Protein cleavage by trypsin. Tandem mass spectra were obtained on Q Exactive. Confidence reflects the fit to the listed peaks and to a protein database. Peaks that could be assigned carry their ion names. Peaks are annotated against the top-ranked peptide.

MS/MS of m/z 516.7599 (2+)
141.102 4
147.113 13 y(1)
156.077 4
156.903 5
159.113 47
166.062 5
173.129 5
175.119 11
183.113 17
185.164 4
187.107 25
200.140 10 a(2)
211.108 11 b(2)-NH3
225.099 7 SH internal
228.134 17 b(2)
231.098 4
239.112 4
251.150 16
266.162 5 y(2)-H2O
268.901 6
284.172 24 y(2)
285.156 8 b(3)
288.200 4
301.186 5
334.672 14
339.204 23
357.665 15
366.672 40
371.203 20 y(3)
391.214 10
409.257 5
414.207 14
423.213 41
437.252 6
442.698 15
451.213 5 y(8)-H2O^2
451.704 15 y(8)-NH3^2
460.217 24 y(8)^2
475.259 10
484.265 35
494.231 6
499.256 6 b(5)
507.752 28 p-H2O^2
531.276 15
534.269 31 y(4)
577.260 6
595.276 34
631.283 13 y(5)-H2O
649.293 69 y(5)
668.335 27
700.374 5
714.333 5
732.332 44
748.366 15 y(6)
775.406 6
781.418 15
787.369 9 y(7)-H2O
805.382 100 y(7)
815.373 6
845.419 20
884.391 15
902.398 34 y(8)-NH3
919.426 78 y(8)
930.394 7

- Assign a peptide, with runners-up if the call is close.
  INGVDYSHK 99%